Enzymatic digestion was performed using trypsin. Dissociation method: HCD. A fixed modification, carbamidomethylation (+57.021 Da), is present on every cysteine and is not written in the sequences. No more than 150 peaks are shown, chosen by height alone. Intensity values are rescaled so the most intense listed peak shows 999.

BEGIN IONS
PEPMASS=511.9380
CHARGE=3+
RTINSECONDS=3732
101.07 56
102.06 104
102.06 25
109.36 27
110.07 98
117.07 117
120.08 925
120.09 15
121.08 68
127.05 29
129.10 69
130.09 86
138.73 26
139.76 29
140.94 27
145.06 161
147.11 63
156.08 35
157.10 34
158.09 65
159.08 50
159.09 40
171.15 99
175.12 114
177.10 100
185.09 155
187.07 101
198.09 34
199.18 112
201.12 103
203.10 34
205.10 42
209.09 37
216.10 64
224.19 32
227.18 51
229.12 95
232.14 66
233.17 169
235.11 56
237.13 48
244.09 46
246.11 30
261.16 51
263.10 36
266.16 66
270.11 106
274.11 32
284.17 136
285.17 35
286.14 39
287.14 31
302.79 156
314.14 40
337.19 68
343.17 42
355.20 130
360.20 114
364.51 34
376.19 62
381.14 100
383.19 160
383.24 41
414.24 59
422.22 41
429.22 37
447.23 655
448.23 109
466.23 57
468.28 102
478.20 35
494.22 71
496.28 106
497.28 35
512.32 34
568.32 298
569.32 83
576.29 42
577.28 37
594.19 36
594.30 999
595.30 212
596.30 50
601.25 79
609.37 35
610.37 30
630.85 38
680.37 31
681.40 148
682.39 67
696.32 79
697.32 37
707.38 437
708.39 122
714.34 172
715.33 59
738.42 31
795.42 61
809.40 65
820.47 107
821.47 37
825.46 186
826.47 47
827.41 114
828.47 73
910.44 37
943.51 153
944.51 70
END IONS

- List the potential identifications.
  TTEPN(+0.98)GLLLFSQGR
Est. probability: 0.95
Alternative assignments: none

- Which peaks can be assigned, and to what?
  101.07 Q immonium, 102.06 E immonium, 120.08 F immonium, 121.08 F immonium isotope, 158.09 y1-NH3, 175.12 y1, 185.09 b2-H2O, 198.09 internal SQ-H2O, 199.18 internal LL-CO, 203.10 b2, 216.10 internal SQ, 227.18 internal LL, 232.14 y2, 233.17 internal LF-CO, 235.11 internal FS, 261.16 internal LF, 270.11 internal PN(+0.98)G, 286.14 internal N(+0.98)GL, 314.14 b3-H2O, 343.17 y3-NH3, 360.20 y3, 383.19 internal PN(+0.98)GL, 447.23 y4, 448.23 y4 isotope, 496.28 internal PN(+0.98)GLL, 576.29 y5-H2O, 577.28 y5-NH3, 594.30 y5, 595.30 y5 isotope, 601.25 b6, 609.37 internal PN(+0.98)GLLL, 696.32 b7-H2O, 707.38 y6, 708.39 y6 isotope, 714.34 b7, 809.40 b8-H2O, 820.47 y7, 821.47 y7 isotope, 827.41 b8

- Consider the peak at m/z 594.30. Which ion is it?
  m/z 594.30 corresponds to y5, i.e. the last 5 residues (FSQGR), charge 1+.